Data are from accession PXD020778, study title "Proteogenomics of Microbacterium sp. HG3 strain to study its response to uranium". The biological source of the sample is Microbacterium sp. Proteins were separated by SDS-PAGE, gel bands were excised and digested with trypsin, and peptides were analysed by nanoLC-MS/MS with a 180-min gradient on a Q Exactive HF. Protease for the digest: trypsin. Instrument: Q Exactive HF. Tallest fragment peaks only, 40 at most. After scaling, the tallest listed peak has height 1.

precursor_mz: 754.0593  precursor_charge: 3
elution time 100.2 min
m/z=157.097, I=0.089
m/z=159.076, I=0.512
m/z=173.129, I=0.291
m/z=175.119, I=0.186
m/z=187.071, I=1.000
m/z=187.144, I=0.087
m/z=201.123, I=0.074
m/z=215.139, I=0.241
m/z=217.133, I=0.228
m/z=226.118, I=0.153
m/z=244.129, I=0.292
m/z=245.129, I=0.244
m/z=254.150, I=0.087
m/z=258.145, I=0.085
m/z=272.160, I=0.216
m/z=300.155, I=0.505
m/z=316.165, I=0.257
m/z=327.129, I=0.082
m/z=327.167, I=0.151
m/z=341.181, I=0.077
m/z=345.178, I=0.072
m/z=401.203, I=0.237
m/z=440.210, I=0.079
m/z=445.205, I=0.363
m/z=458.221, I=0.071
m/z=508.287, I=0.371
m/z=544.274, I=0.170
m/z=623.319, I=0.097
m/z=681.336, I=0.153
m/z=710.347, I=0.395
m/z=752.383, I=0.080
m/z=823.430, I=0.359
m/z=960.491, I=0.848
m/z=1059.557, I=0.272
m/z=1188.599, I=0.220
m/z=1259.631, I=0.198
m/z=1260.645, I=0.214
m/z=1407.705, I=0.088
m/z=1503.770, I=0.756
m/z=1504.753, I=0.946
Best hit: DALTGVSLPFAEVHISDVYAR [confident]
Precursor error: +1.1 ppm
Explained intensity: 87%
Bonds covered: 14 of 20
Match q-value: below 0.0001
Precursor neutral mass: 2259.156 Da
Order not fixed by the main ion series: D1-A2, V6-L8, P9-F10, V18-A20
Assigned peaks: 175.119 = y1; 508.287 = y4; 623.319 = y5; 710.347 = y6; 823.430 = y7; 960.491 = y8; 1059.557 = y9; 1188.599 = y10; 1259.631 = y11; 1503.770 = y13; 752.383 = y13++; 187.071 = b2; 300.155 = b3; 401.203 = b4; 458.221 = b5; 440.210 = b5-H2O; 159.076 = a2; 272.160 = a3; 157.097 = internal-GV; 173.129 = internal-SL-CO; 187.144 = internal-LT-CO; 201.123 = internal-SL; 215.139 = internal-LT; 217.133 = internal-PF-CO; 226.118 = internal-GVS-H2O; 244.129 = internal-GVS; 245.129 = internal-PF; 258.145 = internal-TGV; 316.165 = internal-PFA; 345.178 = internal-TGVS; 445.205 = internal-PFAE; 544.274 = internal-PFAEV; 681.336 = internal-PFAEVH; 1260.645 = y11 iso1